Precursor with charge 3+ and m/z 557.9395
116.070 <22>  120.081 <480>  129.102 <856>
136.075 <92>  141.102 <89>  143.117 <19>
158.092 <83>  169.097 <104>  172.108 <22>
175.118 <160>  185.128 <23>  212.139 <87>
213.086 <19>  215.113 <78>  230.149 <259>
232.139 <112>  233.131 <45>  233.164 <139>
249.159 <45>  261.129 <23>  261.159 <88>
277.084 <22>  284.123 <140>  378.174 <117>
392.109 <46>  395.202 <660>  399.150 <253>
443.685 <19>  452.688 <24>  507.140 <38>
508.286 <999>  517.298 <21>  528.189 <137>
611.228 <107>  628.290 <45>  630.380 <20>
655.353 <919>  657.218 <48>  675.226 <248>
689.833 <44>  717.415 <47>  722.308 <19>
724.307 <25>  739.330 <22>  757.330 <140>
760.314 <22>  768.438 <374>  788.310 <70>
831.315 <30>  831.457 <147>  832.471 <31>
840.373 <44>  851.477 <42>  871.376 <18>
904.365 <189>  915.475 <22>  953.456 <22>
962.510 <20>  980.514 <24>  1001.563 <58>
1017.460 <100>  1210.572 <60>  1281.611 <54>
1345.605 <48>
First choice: TKPADDEM[+15.9949]LFIYGR (confidence 98%)
Formula: C74H114N18O24S
Precursor error: -0.4 ppm
Matched intensity: 79%
Bond coverage: 10 of 13
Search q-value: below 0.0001
Measured neutral mass: 1670.797 Da
Annotated peaks: 508.286 y4; 655.353 y5; 395.202 y3; 120.081 immonium F; 768.438 y6; 230.149 b2; 399.150 int(PADD); 675.226 int(PADDEM[+15.9949]); 904.365 b8; 175.118 y1; 757.330 b7; 284.123 int(PAD); 233.164 int(LF-CO); 528.189 int(PADDE); 378.174 y3-NH3; 232.139 y2; 169.097 int(PA); 1017.460 b9; 136.075 immonium Y; 141.102 int(PA-CO); 261.159 int(LF); 212.139 b2-H2O; 158.092 y1-NH3; 215.113 y2-NH3; 1210.572 y10-CH4SO; 1281.611 y11-CH4SO; 1345.605 y11; 392.109 int(DEM[+15.9949]); 628.290 b6; 840.373 b8-CH4SO; 851.477 y7-CH4SO; 507.140 int(DDEM[+15.9949]); 980.514 y8-CH4SO; 452.688 b8^2+; 915.475 y7; 953.456 b9-CH4SO; 277.084 int(EM[+15.9949]); 739.330 b7-H2O; 443.685 b8-H2O^2+

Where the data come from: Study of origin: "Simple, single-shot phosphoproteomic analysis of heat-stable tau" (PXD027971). Species in the dataset: Macaca mulatta and Rattus norvegicus. Sample details: material: dorsolateral prefrontal cortex; time: 15.5 years of age; age group: young; extract: heat-stable fraction, total lysate (unenriched). The protein sample was treated with trypsin for digestion. The instrument was Q Exactive.